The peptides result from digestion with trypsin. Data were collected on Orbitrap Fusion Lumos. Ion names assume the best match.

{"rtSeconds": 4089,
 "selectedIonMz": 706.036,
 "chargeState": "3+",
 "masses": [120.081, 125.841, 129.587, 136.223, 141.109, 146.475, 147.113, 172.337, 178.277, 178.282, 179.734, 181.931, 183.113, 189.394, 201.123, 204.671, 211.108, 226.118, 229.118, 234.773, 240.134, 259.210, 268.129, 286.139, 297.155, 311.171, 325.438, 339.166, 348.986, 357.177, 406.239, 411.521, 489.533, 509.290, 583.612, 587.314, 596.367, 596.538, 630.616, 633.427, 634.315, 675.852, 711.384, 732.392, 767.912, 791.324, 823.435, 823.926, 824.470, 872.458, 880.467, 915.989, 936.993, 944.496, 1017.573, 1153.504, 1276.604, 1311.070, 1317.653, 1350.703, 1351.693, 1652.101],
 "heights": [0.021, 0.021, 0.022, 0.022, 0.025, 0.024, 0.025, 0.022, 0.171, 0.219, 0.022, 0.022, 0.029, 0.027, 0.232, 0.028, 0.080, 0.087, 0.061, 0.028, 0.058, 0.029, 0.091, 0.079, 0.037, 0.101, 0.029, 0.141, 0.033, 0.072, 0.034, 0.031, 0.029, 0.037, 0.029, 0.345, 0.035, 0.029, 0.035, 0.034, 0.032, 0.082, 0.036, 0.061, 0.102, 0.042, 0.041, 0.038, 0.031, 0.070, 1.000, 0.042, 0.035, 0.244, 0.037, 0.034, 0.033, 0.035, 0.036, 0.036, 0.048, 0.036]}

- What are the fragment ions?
  120.081: immonium F | 147.113: y1+ | 201.123: a2+ | 211.108: b2-H2O+ | 226.118: int(PQ) | 229.118: b2+ | 268.129: b3-H2O+ | 286.139: b3+ | 297.155: int(APQ) | 339.166: b4-H2O+ | 357.177: b4+ | 675.852: y11++ | 711.384: y6+ | 732.392: y12++ | 767.912: y13++ | 823.435: y14-NH3++ | 824.470: y7+ | 915.989: y16++ | 944.496: y17++ | 1350.703: y11+

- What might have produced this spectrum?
  1) EVGAPQAINQHFLFGNFVK | 0.90
2) EVGAPQAIQNHFLFGNFVK | 0.05

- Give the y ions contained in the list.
  y1, y6, y7, y11, y12, y13, y16 and y17.

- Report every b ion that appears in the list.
  b2, b3 and b4.

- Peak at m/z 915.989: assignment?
  The peak at m/z 915.989 comes from y16++, that is, the last 16 residues (APQAINQHFLFGNFVK), charge 2+.

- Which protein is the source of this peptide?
  2-succinyl-5-enolpyruvyl-6-hydroxy-3-cyclohexene-1-carboxylate synthase (menD, P23970), residues 112 to 130.